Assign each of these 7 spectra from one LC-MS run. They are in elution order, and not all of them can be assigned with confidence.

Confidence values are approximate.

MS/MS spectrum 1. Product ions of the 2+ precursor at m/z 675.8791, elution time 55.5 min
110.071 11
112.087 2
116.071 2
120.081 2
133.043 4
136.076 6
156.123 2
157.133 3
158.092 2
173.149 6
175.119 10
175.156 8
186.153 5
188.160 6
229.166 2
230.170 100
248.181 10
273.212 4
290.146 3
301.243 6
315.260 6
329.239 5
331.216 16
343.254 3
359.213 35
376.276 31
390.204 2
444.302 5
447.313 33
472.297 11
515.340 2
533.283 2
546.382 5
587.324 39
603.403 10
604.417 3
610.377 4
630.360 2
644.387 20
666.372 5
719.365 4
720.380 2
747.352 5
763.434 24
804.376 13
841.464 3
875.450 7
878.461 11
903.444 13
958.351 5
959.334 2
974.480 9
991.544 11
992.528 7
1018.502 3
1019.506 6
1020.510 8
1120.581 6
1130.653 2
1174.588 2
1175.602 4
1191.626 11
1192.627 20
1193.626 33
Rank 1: (tmt)-ELDC(cam)GVAK(tmt) via the M+1 peak
Probability: 99%
Molecular formula: C52[13C]8H102N12[15N]2O18S | Theoretical neutral mass: 1348.7426 Da | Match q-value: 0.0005 | Species: Canis lupus | Neutral mass: 1349.744 Da (M+1 peak) | Order taken from the database: none
Peak assignments: 230.170 [cleaved tag], 587.324 [b3], 359.213 [b1], 447.313 [y2], 376.276 [y1], 763.434 [y5], 331.216 [a1], 903.444 [b6], 804.376 [b5], 878.461 [y6], 991.544 [y7], 472.297 [b2], 603.403 [y4], 974.480 [b7], 875.450 [a6], 747.352 [b4], 444.302 [a2], 666.372 [precursor-18^2], 546.382 [y3], 133.043 [immonium C(cam)]

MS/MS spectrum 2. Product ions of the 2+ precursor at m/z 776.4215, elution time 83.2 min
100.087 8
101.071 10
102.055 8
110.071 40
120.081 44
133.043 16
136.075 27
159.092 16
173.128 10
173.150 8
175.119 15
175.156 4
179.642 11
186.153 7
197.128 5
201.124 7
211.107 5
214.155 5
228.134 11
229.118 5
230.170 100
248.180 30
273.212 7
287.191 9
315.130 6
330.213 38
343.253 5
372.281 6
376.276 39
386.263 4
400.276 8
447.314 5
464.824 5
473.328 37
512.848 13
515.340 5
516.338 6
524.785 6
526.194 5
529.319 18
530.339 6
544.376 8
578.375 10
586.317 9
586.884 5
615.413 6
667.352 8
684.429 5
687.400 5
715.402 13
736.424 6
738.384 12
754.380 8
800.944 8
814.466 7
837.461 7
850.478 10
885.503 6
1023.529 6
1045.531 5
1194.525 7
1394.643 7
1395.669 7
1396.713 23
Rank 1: (tmt)-GLEWVARIYES
Probability: 75%
Other candidates: none of these [25%]
Neutral mass: 1550.828 Da
Peak assignments: 230.170 [cleaved tag], 136.075 [immonium Y], 529.319 [b3], 159.092 [immonium W], 715.402 [b4], 738.384 [y6], 287.191 [b1], 400.276 [b2], 667.352 [y5], 102.055 [immonium E], 814.466 [b5], 837.461 [y7], 372.281 [a2], 1023.529 [y8], 885.503 [b6], 687.400 [a4]

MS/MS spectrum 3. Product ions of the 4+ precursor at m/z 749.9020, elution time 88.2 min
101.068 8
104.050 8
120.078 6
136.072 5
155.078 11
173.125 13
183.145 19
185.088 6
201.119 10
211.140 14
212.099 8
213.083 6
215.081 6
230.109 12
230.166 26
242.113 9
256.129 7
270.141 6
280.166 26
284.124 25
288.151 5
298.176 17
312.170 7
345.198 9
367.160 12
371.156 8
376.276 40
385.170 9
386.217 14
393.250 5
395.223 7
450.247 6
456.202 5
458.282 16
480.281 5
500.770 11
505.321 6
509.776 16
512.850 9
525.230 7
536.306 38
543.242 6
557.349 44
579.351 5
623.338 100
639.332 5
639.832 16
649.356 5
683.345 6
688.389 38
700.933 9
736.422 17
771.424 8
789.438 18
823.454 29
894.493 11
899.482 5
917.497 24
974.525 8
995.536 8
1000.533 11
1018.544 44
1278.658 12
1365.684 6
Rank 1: (tmt)-DIVMTQTP(ox)LSLSVSPGETASISC(cam)K(tmt) via the M+1 peak
Probability: 98%
Molecular formula: C122[13C]8H221N29[15N]2O44S2 | Theoretical neutral mass: 2994.5659 Da | Neutral mass: 2995.579 Da (M+1 peak) | Order taken from the database: P8-V13, P15-E17
Peak assignments: 623.338 [y3], 1018.544 [b7], 557.349 [b3], 376.276 [y1], 536.306 [y2], 688.389 [b4], 823.454 [y5], 284.124 [internal-PGE], 917.497 [b6], 789.438 [b5], 736.422 [y4], 458.282 [b2], 639.832 [y10^2], 1278.658 [y10], 894.493 [y6], 1000.533 [b7-18], 242.113 [internal-SPG], 385.170 [internal-PGET], 345.198 [b1], 771.424 [b5-18], 995.536 [y7], 371.156 [internal-SPGE], 312.170 [y3^2], 683.345 [y11^2], 543.242 [internal-PGETAS], 1365.684 [y11], 899.482 [b6-18]

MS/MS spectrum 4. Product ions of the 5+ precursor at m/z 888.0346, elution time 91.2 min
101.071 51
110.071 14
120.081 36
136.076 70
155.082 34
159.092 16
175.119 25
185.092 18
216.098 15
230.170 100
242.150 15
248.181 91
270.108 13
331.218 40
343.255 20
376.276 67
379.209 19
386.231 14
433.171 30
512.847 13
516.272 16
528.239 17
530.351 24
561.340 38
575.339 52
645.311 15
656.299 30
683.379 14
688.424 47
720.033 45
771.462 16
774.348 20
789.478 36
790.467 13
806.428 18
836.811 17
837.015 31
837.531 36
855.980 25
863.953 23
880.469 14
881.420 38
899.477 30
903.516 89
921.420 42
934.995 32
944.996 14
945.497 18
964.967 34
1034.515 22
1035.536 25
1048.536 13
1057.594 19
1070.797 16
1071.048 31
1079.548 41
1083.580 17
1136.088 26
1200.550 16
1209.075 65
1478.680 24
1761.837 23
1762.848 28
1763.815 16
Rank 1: (tmt)-TPFITNPGYDTGN(deam)GIQLPGTSGQQPSVGQQMIFEEHGFR
Probability: 80%
Other candidates: none of these [20%]
Neutral mass: 4435.137 Da
Peak assignments: 230.170 [cleaved tag], 903.516 [b6], 136.076 [immonium Y], 1209.075 [y22^2], 575.339 [b3], 101.071 [immonium Q], 688.424 [b4], 921.420 [y7], 331.218 [b1], 881.420 [y15^2], 120.081 [immonium F], 789.478 [b5], 433.171 [internal-PGYD], 1762.848 [y15 isotope], 175.119 [y1], 1478.680 [y12], 1761.837 [y15], 1034.515 [y8], 774.348 [y6], 379.209 [y3], 1057.594 [b8], 528.239 [internal-PGTSGQ], 516.272 [y4], 771.462 [b5-18], 1200.550 [y22-17^2], 645.311 [y5], 110.071 [immonium H]

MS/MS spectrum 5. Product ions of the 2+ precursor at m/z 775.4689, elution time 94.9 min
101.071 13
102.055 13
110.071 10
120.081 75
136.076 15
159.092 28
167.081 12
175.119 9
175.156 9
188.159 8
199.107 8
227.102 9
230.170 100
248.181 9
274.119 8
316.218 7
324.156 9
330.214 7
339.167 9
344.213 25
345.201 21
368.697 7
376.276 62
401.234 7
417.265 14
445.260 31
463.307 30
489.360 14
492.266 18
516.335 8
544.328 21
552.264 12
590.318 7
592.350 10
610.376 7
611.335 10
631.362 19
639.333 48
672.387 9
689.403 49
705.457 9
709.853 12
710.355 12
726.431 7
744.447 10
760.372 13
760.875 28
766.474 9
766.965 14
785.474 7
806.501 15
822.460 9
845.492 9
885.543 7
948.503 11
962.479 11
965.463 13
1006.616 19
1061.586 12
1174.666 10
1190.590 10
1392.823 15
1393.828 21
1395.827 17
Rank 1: (tmt)-NTVSLTCLIK(tmt)
Probability: 99%
Molecular formula: C63[13C]8H126N14[15N]2O19S | Theoretical neutral mass: 1548.9315 Da | Neutral mass: 1548.923 Da | Order taken from the database: none
Peak assignments: 230.170 [cleaved tag], 376.276 [y1], 445.260 [b2], 344.213 [b1], 544.328 [b3], 1006.616 [y7], 631.362 [b4], 806.501 [y5], 766.965 [precursor-17^2], 489.360 [y2], 417.265 [a2], 1061.586 [b8], 948.503 [b7], 744.447 [b5], 1174.666 [b9], 705.457 [y4], 845.492 [b6], 766.474 [precursor-18^2], 516.335 [a3], 726.431 [b5-18], 316.218 [a1]

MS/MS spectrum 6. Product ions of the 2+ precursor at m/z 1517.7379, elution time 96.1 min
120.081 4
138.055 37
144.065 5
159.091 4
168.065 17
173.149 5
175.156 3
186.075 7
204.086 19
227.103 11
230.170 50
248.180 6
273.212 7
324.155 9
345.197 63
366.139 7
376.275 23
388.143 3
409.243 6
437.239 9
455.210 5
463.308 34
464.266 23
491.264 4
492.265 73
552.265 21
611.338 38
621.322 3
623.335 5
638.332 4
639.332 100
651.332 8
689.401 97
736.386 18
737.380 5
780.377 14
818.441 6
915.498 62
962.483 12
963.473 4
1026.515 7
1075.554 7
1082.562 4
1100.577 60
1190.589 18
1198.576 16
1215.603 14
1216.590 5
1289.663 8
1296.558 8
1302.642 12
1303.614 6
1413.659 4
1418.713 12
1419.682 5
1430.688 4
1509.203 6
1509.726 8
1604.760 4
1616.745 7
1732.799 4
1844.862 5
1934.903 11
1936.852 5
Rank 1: (tmt)-DFFPPEIDVEWQSN(deam)GQPEPESK(tmt)
Probability: 99%
Molecular formula: C132[13C]8H202N28[15N]2O45 | Theoretical neutral mass: 3033.4649 Da | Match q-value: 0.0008 | Neutral mass: 3033.461 Da | Order taken from the database: P5-E6, G15-Q16, P19-E20
Peak assignments: 639.332 [b3], 689.401 [y4], 492.265 [b2], 345.197 [b1], 915.498 [y6], 1100.577 [y8], 230.170 [cleaved tag], 611.338 [a3], 463.308 [y2], 376.275 [y1], 464.266 [a2], 552.265 [internal-PPEID], 736.386 [b4], 1190.589 [b8], 1198.576 [y19^2], 1215.603 [y9], 1302.642 [y10], 962.483 [b6], 1418.713 [b10], 1934.903 [b14], 227.103 [internal-PE], 324.155 [internal-PPE], 437.239 [internal-PPEI], 651.332 [internal-PPEIDV], 1289.663 [b9], 1075.554 [b7], 1026.515 [y7-17], 1509.203 [precursor-17^2], 818.441 [y5], 1844.862 [y14], 455.210 [internal-PEID], 1604.760 [b11], 120.081 [immonium F], 1082.562 [y8-18], 1430.688 [y11], 159.091 [immonium W], 1413.659 [y11-17], 388.143 [internal-QSN(deam)G], 621.322 [b3-18]

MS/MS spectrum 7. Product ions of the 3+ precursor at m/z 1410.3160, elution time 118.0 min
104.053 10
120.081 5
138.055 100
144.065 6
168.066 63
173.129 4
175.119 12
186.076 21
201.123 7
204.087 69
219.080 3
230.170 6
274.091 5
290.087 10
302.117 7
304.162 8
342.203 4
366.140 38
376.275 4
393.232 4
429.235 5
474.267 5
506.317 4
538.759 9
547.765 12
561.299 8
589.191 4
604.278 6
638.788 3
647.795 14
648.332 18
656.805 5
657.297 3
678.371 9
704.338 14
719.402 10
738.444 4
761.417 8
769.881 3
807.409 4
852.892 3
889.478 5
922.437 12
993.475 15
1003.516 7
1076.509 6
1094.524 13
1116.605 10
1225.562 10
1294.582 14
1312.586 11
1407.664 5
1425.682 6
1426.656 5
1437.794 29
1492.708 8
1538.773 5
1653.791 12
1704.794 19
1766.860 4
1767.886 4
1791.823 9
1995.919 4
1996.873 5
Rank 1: (tmt)-YLGDEDATMSILDISM(ox)MTGFSPDTC(cam)DLNQLSSGIER via the M+1 peak
Probability: 50%
Other candidates: (tmt)-YLGDEDATMSILDISMM(ox)TGFSPDTC(cam)DLNQLSSGIER via the M+1 peak [45%]
Species: Canis lupus | Neutral mass: 4227.926 Da (M+1 peak)
Peak assignments (first sequence): 1704.794 [y15], 648.332 [y6], 993.475 [b7], 1294.582 [b10-18], 1094.524 [b8], 1653.791 [b13], 175.119 [y1], 922.437 [b6], 1312.586 [b10], 104.053 [immonium M], 1225.562 [b9], 1116.605 [y10], 678.371 [b4], 1791.823 [y16], 561.299 [y5], 761.417 [y7], 304.162 [y2], 1492.708 [y13], 1003.516 [y9], 230.170 [cleaved tag], 1076.509 [b8-18], 1425.682 [b11], 474.267 [y4], 1538.773 [b12], 120.081 [immonium F], 429.235 [internal-SILD], 889.478 [y8], 1407.664 [b11-18], 1766.860 [b14], 807.409 [b5], 1995.919 [y18], 506.317 [b2], 393.232 [b1], 342.203 [internal-ILD], 589.191 [internal-PDTC(cam)D], 852.892 [y15^2]

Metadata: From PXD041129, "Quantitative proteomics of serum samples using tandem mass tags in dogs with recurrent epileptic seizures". The sample comes from Canis lupus. Serum proteomes of dogs were compared across four groups: healthy controls, idiopathic epilepsy with antiepileptic medication, idiopathic epilepsy without medication, and structural epilepsy. Samples were labeled with TMT six-plex and pooled with an internal standard. The sample: material: serum. The sample was digested using trypsin. The peptides were measured on Q Exactive.